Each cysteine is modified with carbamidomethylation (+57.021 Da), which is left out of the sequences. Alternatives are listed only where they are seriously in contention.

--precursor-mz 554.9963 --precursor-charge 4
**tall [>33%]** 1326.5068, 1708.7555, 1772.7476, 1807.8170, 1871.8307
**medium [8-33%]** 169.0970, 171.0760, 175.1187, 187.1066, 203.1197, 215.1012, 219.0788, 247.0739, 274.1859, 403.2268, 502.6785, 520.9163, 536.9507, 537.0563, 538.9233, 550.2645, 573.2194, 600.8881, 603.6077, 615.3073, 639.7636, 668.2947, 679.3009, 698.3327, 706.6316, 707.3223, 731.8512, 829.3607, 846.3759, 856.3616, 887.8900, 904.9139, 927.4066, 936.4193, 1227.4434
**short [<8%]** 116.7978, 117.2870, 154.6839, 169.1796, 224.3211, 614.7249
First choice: VDMVDDEELLELVEM[+15.9949]EVR with a calcium ion in place of two protons (+37.947 Da); the site is not settled
Match probability: 0.90
Protein match: Elongation factor Tu (tuf, P64028)
Protein positions: 138-155
Measured neutral mass: 2215.956 Da
Annotation: y1 (175.1187), a2 (187.1066), b2 (215.1012), internal DM-CO (219.0788), internal DM (247.0739), y2 (274.1859), y3 (403.2268), y4 (550.2645), y5-CH4SO (615.3073), y5 (679.3009), y11-H2O²⁺ (698.3327), y11²⁺ (707.3223), y13²⁺ (829.3607), y15-H2O²⁺ (927.4066), y15²⁺ (936.4193), b11 (1326.5068), y14-CH4SO (1708.7555), y14 (1772.7476), y15-CH4SO (1807.8170), y15 (1871.8307)

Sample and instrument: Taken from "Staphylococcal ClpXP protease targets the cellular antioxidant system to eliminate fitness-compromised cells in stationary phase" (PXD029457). Sampled organism(s): Staphylococcus aureus. Protein digestion was performed with trypsin. Recorded on Orbitrap Fusion Lumos.